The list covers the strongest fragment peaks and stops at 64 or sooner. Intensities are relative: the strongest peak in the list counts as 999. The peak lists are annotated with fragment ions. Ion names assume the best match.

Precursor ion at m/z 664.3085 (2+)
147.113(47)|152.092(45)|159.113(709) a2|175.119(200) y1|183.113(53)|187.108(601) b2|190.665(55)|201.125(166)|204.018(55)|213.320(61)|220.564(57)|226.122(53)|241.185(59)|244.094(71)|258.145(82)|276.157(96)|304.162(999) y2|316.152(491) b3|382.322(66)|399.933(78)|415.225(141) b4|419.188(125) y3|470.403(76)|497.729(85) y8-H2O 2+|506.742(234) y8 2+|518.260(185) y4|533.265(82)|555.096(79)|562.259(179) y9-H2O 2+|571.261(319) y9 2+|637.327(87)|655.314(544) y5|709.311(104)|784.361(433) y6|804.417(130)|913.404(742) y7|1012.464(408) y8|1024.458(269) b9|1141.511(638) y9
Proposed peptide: SVEVEEHVDER
Est. probability: 0.99
Elemental formula: C54H86N16O23
Calculated mass: 1326.6052 Da
Precursor mass error: -2.1 ppm
Share of listed intensity explained: 82%
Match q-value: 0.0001
Neutral mass: 1326.602 Da

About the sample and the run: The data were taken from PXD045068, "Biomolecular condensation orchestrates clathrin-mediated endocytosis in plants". The sample is from Arabidopsis thaliana. The sample: strain: PSB-D; material: cell suspension culture. Proteolysis: trypsin. The mass spectrometer was Q Exactive.